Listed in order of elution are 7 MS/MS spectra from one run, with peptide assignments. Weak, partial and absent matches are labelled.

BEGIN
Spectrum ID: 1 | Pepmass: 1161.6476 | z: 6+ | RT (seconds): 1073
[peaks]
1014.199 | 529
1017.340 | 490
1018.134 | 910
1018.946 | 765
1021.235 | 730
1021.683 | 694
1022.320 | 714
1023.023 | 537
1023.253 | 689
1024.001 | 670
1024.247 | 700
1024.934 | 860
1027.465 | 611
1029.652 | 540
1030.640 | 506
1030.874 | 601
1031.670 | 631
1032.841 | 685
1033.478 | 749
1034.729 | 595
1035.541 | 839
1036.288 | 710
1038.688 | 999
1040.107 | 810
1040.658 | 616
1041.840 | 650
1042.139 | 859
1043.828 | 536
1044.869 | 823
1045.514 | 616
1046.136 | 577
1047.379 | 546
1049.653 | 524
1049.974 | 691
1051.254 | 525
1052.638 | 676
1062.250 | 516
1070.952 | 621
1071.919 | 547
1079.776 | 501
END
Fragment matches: none
Sequence: no confident match

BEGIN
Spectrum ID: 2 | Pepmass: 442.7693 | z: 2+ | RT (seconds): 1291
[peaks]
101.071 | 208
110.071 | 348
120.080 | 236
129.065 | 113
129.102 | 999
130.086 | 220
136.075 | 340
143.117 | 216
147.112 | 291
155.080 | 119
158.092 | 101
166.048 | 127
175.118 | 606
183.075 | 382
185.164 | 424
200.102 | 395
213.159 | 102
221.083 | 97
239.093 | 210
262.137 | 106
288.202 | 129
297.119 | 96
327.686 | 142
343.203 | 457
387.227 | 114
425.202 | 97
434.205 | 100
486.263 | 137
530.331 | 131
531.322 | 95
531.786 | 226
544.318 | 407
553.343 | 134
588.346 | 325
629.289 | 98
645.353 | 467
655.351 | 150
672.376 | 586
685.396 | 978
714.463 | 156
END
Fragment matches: 175.118 (y1 +R), 288.202 (y2 +L), 544.318 (y5 +GQA), 672.376 (y6 +Q), 213.159 (b2 +VL), 158.092 (y1-NH3), 655.351 (y6-NH3), 185.164 (a2), 101.071 (imm. Q)
Sequence: VLQGQALR (0.50) or VIQQQIR (0.25)
Different peptides fit this precursor.

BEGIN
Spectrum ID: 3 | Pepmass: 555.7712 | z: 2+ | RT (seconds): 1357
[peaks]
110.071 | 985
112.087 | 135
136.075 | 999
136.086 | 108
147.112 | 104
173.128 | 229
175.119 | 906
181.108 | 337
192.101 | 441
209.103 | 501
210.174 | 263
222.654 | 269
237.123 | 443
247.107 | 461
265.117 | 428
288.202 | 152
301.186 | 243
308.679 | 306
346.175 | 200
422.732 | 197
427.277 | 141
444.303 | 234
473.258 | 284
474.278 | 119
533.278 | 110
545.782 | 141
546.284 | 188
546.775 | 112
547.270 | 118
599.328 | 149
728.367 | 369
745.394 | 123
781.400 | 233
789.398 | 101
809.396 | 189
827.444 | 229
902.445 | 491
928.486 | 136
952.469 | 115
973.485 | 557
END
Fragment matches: 175.119 (y1 +R), 288.202 (y2 +I), 474.278 (y3 +W), 902.445 (y7), 973.485 (y8 +A), 209.103 (b2 +HA), 181.108 (a2), 110.071 (imm. H), 112.087 (imm. R-NH3)
Sequence: HANNAEWIR (0.70)

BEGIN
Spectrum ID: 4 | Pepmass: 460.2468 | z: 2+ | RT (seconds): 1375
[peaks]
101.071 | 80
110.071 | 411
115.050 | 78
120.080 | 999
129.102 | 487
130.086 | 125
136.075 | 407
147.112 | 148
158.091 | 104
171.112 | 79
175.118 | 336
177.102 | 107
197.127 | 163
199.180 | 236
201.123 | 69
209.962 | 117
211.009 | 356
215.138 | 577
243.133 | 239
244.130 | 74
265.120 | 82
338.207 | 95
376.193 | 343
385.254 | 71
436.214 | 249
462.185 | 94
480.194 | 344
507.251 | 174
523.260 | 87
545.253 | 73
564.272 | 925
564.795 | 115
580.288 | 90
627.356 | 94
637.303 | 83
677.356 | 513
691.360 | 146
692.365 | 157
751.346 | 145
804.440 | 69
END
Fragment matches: 175.118 (y1 +R), 436.214 (y4 +SSS), 507.251 (y5 +A), 564.272 (y6 +G), 677.356 (y7 +L), 243.133 (b2 +EL), 158.091 (y1-NH3), 338.207 (b3-H2O), 215.138 (a2)
Sequence: ELLGASSSR (0.95)
Modified residues: none; Monoisotopic mass: 918.4771 Da

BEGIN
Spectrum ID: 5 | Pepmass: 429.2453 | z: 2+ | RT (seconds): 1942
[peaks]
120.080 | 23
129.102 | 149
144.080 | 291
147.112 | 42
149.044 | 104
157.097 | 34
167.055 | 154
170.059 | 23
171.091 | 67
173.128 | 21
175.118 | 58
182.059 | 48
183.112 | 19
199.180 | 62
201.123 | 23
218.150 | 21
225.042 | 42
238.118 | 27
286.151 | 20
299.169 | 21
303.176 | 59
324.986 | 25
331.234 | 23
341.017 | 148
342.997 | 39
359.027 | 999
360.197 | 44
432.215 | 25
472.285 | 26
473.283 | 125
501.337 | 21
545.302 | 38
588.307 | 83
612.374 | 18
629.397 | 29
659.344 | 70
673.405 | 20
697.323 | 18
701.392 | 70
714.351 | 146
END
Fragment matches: 175.118 (y1 +R), 303.176 (y2 +Q), 360.197 (y3 +G), 473.283 (y4 +I), 588.307 (y5 +D), 701.392 (y6 +L), 157.097 (b2 +GV), 286.151 (y2-NH3), 129.102 (a2)
Sequence: GVLDIGQR (0.95)
Modified residues: none; Monoisotopic mass: 856.4767 Da

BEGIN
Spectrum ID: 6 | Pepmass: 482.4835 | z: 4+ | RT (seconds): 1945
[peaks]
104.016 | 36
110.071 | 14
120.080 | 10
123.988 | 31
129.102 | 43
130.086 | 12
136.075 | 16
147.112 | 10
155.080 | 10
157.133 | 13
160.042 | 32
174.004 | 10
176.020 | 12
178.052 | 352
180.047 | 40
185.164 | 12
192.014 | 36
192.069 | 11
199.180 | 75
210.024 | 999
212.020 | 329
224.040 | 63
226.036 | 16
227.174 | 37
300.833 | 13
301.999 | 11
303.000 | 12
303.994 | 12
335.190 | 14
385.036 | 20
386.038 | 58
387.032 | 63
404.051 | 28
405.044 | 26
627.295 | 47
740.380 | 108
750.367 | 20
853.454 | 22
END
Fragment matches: none
Sequence: not identified

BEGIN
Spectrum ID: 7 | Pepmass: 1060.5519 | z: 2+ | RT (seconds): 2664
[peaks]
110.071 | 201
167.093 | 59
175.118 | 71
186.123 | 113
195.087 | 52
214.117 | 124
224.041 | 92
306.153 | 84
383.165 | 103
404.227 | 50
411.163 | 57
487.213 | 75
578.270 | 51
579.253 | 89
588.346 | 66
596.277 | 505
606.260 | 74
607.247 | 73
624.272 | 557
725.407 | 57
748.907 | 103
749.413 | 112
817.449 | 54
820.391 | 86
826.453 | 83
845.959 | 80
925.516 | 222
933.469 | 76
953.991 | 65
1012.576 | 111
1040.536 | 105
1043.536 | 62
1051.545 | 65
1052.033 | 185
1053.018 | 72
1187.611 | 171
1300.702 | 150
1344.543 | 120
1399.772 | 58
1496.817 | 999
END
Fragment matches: none
Sequence: unidentified

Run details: The peptides result from digestion with trypsin. The instrument in this experiment was Q Exactive HF.